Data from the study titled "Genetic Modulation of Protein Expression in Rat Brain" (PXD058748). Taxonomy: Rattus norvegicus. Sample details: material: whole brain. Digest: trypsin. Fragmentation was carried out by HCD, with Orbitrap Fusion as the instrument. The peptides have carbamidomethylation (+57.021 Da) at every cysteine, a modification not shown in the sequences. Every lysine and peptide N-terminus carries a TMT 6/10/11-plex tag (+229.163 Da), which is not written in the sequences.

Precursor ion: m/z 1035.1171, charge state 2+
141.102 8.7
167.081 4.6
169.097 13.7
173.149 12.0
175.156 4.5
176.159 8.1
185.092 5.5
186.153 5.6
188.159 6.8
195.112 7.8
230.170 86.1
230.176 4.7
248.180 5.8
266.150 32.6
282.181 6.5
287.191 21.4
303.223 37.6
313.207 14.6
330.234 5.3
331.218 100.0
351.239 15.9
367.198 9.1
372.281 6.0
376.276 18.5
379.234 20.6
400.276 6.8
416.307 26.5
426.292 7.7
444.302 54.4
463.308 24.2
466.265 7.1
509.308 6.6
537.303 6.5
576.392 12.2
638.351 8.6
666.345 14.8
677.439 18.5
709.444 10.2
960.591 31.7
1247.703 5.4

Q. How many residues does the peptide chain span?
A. Residue count: 16.

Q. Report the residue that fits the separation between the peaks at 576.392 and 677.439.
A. gap=101.047; residue=threonine (T); residue mass=101.048

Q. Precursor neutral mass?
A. The neutral mass is 2068.220 Da, from (m/z − 1.00728) × 2.

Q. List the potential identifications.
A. TLPPAISAEPSVTLSK - 99%

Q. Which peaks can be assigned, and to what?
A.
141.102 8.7 int. PA-CO
167.081 4.6 int. PS-H2O
169.097 13.7 int. PA
173.149 12.0 unknown
175.156 4.5 unknown
176.159 8.1 unknown
185.092 5.5 int. PS
186.153 5.6 unknown
188.159 6.8 unknown
195.112 7.8 int. PP
230.170 86.1 whole tag
230.176 4.7 unknown
248.180 5.8 unknown
266.150 32.6 int. PPA
282.181 6.5 int. PAI
287.191 21.4 unknown
303.223 37.6 a1
313.207 14.6 unknown
330.234 5.3 unknown
331.218 100.0 b1
351.239 15.9 unknown
367.198 9.1 unknown
372.281 6.0 unknown
376.276 18.5 y1
379.234 20.6 int. LPPA
400.276 6.8 unknown
416.307 26.5 a2
426.292 7.7 b2-H2O
444.302 54.4 b2
463.308 24.2 y2
466.265 7.1 int. PPAIS
509.308 6.6 unknown
537.303 6.5 int. PPAISA
576.392 12.2 y3
638.351 8.6 unknown
666.345 14.8 unknown
677.439 18.5 y4
709.444 10.2 b5
960.591 31.7 y7
1247.703 5.4 y10

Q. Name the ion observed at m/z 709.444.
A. The ion b5 gives the peak at m/z 709.444; it corresponds to the first 5 residues (TLPPA), charge 1+.

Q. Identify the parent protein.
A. Protein LYRIC (Mtdh, Q9Z1W6), residues 510 to 525.

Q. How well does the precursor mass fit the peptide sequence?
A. Theoretical m/z = 1035.1166, thus error = +0.5 ppm.